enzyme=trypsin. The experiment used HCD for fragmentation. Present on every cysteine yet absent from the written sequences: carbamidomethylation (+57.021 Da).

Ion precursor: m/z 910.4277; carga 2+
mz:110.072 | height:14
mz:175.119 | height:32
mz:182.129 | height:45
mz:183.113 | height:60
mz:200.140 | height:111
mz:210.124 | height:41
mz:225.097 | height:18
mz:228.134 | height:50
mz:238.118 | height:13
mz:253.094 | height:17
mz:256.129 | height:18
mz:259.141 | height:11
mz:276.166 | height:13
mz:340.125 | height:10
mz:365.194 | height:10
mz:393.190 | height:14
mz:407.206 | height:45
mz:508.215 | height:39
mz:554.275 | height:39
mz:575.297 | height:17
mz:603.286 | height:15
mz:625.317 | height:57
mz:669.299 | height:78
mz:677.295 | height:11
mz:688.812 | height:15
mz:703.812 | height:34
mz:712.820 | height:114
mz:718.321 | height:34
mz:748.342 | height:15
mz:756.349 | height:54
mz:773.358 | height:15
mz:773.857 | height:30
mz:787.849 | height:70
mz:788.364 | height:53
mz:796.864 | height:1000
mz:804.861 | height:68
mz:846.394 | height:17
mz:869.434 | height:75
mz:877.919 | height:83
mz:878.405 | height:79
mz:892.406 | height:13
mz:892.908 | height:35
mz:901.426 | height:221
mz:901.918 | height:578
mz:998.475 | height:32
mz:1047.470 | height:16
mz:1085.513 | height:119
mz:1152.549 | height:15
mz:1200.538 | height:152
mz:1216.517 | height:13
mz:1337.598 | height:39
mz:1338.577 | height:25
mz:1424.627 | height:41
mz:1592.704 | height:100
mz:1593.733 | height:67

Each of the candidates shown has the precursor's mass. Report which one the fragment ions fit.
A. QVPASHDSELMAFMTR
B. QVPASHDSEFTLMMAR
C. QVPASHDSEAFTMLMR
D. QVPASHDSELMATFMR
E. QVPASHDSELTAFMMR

A, which is QVPASHDSELMAFMTR. Count the b and y ions that match: 19 for A, 15 for B, 14 for C, 17 for D and 15 for E.

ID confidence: 99%
Marked peaks: 110.07 imm. H; 175.12 y1; 200.14 a2; 210.12 b2-H2O; 225.10 int. SH; 228.13 b2; 238.12 int. PAS-H2O; 253.09 int. HD; 256.13 int. PAS; 259.14 y2-NH3; 276.17 y2; 340.13 int. SHD; 393.19 int. PASH; 407.21 y3; 508.22 int. PASHD; 554.28 y4; 603.29 b6-NH3; 625.32 y5; 669.30 y11^2+; 703.81 y12-H2O^2+; 712.82 y12^2+; 718.32 b7-NH3; 748.34 y13^2+; 756.35 y6; 787.85 y14-H2O^2+; 796.86 y14^2+; 846.39 y15^2+; 869.43 y7; 901.43 p-H2O^2+; 901.92 p-NH3^2+; 998.48 y8; 1047.47 b10-NH3; 1085.51 y9; 1200.54 y10; 1337.60 y11; 1424.63 y12; 1592.70 y14